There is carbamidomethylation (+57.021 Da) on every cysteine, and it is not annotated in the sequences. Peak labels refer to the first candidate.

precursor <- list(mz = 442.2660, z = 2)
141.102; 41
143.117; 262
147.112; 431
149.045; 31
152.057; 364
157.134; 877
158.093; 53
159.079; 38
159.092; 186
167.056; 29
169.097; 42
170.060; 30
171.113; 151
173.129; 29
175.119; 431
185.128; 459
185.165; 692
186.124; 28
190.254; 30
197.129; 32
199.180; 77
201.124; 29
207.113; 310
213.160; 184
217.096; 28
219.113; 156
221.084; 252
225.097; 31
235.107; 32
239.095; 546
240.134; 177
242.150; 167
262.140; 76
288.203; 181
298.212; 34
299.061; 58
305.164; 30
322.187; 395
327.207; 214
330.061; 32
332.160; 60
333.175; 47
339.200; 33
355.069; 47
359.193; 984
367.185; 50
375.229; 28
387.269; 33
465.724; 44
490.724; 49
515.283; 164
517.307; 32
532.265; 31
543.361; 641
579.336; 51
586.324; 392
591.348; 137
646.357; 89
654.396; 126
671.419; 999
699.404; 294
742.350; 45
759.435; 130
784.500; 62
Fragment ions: 147.112 [y1], 157.134 [a2], 185.128 [b2], 242.150 [internal LAG], 262.140 [y2], 298.212 [b3], 359.193 [y3], 515.283 [y5], 586.324 [y6], 699.404 [y7]
Rank 1: ALLAGVPDK (almost certain)
PTMs: none | Mass error: -0.0 ppm | Intensity explained: 33% | Bond coverage: 6 of 8 | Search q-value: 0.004 | Source protein: Probable 3-ketoacyl-CoA thiolase (hadb-1, P34255) | Protein positions: 92-100 | Observed mass: 882.517 Da

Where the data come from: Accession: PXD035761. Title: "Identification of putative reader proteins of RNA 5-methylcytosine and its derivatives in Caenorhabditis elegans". Origin (species): Caenorhabditis elegans. The sample: material: whole worm lysate, RNA bait pulldown; time: gravid adult; medium: NGM plates with E. coli HB101. Proteolysis: trypsin. Spectra were acquired on Q Exactive. The software merged each recognised isotope cluster into one peak at charge 1.